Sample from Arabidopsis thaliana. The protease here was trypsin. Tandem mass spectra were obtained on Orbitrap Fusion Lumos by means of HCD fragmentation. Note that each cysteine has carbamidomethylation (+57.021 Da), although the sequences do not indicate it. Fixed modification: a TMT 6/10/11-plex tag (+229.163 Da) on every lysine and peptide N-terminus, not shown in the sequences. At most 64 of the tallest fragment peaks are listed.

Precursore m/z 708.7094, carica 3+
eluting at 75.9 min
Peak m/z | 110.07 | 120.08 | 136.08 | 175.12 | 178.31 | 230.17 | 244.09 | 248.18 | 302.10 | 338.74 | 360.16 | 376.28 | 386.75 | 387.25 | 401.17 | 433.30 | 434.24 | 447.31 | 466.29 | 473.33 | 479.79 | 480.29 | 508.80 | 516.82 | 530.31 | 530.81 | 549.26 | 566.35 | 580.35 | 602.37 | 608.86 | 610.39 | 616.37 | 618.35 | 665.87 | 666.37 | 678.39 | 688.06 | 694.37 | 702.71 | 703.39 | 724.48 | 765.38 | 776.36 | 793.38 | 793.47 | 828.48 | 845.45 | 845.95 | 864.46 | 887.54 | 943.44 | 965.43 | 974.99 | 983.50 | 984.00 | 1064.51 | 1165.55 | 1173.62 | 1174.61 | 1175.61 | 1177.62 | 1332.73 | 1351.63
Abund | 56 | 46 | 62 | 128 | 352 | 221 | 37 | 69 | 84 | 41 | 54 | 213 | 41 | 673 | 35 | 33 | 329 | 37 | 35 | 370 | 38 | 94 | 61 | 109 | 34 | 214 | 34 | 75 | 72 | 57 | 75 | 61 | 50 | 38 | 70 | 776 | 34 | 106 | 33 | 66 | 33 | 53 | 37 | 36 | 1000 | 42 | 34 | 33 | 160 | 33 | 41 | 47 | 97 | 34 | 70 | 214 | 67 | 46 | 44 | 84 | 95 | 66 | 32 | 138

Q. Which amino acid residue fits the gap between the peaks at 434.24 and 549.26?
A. gap=115.02; residue=aspartate (D); residue mass=115.03

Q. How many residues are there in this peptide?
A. Number of residues: 15.

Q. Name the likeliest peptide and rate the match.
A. AKDWTVGDPFDSTAR (confidence 99%)

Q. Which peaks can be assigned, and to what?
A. y1 = 175.12, y4 = 434.24, y5 = 549.26, y7 = 793.38, y9 = 965.43, y10 = 1064.51, y11 = 1165.55, y12 = 1351.63, b3 2+ = 387.25, b4 2+ = 480.29, b5 2+ = 530.81, b6 2+ = 580.35, b7 2+ = 608.86, b8 2+ = 666.37, b11 2+ = 845.95, y7-NH3 = 776.36, precursor-H2O 3+ = 702.71, internal DPF = 360.16, immonium F = 120.08, whole tag = 230.17

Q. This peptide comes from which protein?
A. Aldehyde dehydrogenase family 2 member C4 (ALDH2C4, Q56YU0), residues 326 to 340; it is shared, with other genes numbering 1.

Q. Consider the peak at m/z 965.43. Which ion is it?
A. m/z 965.43: y9, the last 9 residues (GDPFDSTAR), charge 1+.

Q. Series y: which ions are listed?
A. y1, y4, y5, y7, y9, y10, y11 and y12.